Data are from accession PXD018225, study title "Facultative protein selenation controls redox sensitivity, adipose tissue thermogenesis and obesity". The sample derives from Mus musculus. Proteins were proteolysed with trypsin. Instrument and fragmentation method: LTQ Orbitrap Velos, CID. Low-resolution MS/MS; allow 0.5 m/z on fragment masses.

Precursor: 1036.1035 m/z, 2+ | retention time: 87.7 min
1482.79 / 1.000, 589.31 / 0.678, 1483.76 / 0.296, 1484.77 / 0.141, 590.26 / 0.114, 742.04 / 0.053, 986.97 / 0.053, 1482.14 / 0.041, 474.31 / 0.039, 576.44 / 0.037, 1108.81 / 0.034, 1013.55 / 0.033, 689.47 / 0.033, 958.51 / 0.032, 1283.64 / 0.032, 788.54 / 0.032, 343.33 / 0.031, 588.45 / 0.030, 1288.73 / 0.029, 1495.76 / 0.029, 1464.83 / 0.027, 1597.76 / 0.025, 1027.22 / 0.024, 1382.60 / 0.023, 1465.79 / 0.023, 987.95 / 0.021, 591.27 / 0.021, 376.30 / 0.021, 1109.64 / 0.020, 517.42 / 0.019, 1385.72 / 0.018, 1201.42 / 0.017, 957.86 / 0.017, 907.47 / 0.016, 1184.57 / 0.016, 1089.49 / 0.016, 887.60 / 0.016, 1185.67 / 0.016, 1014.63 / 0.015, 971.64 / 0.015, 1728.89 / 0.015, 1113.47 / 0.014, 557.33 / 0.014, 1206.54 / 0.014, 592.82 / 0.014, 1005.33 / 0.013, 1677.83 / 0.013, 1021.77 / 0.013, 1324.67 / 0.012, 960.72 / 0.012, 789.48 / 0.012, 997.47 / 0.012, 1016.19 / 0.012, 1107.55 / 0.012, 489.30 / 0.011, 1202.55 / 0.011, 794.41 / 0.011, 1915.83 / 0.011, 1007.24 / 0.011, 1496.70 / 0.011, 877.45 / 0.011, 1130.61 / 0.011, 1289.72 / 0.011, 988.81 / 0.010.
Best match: [TMT6plex]-LMDPPSNEAVVLSIK[TMT6plex]
ID confidence: 99%
Modified residues: a TMT 6/10/11-plex tag on the N-terminus and a TMT 6/10/11-plex tag on K15; Calculated mass: 2070.1801 Da; Share of listed intensity explained: 76%; Cleavages seen: 10 of 14; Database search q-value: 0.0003; Organism: Mus musculus; Neutral mass: 2070.192 Da; Order not fixed by the main ion series: S6-E8, S13-I14
Annotated peaks: y(12) = 1482.79; b(3) = 589.31; y(12) 13C = 1483.76; b(3) 13C = 590.26; y(12) 2+ = 742.04; b(2) = 474.31; y(3) = 576.44; y(4) = 689.47; y(7) = 958.51; b(10) = 1283.64; y(5) = 788.54; b(1) = 343.33; y(10) = 1288.73; b(12) = 1495.76; y(12)-H2O = 1464.83; y(13) = 1597.76; precursor-H2O 2+ = 1027.22; b(11) = 1382.60; y(1) = 376.30; b(9) = 1184.57; y(6) = 887.60; y(5) 13C = 789.48; b(12) 13C = 1496.70; y(10) 13C = 1289.72